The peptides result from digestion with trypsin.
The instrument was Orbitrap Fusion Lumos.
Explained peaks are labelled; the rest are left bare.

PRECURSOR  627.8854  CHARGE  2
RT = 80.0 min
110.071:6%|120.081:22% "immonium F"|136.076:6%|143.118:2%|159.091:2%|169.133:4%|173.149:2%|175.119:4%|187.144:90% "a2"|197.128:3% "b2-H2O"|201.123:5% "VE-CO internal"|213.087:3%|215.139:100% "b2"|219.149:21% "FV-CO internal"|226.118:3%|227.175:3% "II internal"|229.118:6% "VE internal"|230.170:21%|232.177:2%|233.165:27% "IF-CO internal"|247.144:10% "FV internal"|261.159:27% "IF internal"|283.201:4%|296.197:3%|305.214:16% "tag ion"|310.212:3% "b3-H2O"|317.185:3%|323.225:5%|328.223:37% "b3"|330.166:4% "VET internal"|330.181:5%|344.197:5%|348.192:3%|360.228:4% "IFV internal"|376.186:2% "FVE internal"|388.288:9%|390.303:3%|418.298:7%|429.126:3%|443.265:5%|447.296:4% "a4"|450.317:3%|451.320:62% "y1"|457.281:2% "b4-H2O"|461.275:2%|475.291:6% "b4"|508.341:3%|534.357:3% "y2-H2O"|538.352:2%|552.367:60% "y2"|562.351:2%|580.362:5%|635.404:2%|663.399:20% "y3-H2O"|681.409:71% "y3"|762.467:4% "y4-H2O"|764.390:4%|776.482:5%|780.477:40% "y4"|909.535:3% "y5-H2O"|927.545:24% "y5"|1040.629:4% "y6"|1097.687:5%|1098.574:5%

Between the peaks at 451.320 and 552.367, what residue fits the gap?
The step is 101.047; threonine (T) has residue mass 101.048 and matches it.

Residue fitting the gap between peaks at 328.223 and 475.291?
The spacing comes out at 147.068. That corresponds to phenylalanine (F), residue mass 147.068.

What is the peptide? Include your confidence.
TIIFVETK[TMTpro]
Conf.: 99%
Other possibilities: none in contention

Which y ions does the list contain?
y1, y2, y3, y4, y5 and y6.

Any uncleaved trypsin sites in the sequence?
No.

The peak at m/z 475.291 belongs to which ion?
What appears at m/z 475.291 is b4, namely the first 4 residues (TIIF), charge 1+.